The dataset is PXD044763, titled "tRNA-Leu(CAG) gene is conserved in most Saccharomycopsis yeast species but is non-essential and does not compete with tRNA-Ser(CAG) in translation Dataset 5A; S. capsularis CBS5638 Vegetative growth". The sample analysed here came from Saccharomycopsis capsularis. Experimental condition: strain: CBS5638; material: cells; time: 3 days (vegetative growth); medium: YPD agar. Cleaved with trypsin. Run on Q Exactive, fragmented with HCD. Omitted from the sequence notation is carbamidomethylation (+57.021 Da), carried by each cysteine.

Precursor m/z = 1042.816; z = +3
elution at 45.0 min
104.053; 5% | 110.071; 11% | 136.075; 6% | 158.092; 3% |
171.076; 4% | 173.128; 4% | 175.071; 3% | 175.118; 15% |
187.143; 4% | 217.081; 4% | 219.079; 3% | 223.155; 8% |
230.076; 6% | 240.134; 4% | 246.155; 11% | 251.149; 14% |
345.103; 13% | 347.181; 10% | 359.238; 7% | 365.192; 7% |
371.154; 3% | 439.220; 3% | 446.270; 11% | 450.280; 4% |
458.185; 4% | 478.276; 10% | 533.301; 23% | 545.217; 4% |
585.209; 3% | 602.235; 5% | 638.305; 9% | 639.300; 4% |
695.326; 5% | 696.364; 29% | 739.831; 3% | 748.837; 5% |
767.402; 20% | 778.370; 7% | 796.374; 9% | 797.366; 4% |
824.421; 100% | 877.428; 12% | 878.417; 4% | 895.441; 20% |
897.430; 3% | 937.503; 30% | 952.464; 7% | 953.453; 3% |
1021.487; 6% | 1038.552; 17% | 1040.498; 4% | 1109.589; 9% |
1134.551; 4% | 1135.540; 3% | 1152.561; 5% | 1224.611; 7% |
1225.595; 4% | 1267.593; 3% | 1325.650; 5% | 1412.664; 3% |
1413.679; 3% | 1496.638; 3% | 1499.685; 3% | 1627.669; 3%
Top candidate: HLNICGTVGSIDNDMSSTDATIGAYSSLAR [confident, 99%]
Modifications: only the fixed ones | Calculated monoisotopic mass: 3125.4394 Da | Share of listed intensity explained: 87% | Cleavages seen: 23 of 29 | Protein: ATP-dependent 6-phosphofructokinase (DASC09_037790, A0AAV5QP62) | Cleavage: one end was not made by the enzyme | Residues whose order the peaks leave open: H1-L2, S10-D12, N13-D14, M15-S17
Annotated peaks:
104.053; 5% [imm. M] | 110.071; 11% [imm. H] | 136.075; 6% [imm. Y] | 158.092; 3% [y1-NH3] |
171.076; 4% [n/a] | 173.128; 4% [n/a] | 175.071; 3% [internal-SS] | 175.118; 15% [y1] |
187.143; 4% [n/a] | 217.081; 4% [internal-TD] | 219.079; 3% [internal-MS] | 223.155; 8% [a2] |
230.076; 6% [internal-DN] | 240.134; 4% [n/a] | 246.155; 11% [y2] | 251.149; 14% [b2] |
345.103; 13% [internal-DND] | 347.181; 10% [b3-H2O] | 359.238; 7% [y3] | 365.192; 7% [b3] |
371.154; 3% [n/a] | 439.220; 3% [b8-H2O++] | 446.270; 11% [y4] | 450.280; 4% [a4] |
458.185; 4% [internal-IDND] | 478.276; 10% [b4] | 533.301; 23% [y5] | 545.217; 4% [n/a] |
585.209; 3% [n/a] | 602.235; 5% [n/a] | 638.305; 9% [b5] | 639.300; 4% [n/a] |
695.326; 5% [b6] | 696.364; 29% [y6] | 739.831; 3% [b14-H2O++] | 748.837; 5% [b14++] |
767.402; 20% [y7] | 778.370; 7% [b7-H2O] | 796.374; 9% [b7] | 797.366; 4% [n/a] |
824.421; 100% [y8] | 877.428; 12% [b8-H2O] | 878.417; 4% [b8-NH3] | 895.441; 20% [b8] |
897.430; 3% [n/a] | 937.503; 30% [y9] | 952.464; 7% [b9] | 953.453; 3% [n/a] |
1021.487; 6% [b10-H2O] | 1038.552; 17% [y10] | 1040.498; 4% [n/a] | 1109.589; 9% [y11] |
1134.551; 4% [n/a] | 1135.540; 3% [b11-NH3] | 1152.561; 5% [n/a] | 1224.611; 7% [y12] |
1225.595; 4% [n/a] | 1267.593; 3% [b12] | 1325.650; 5% [y13] | 1412.664; 3% [n/a] |
1413.679; 3% [n/a] | 1496.638; 3% [n/a] | 1499.685; 3% [n/a] | 1627.669; 3% [n/a]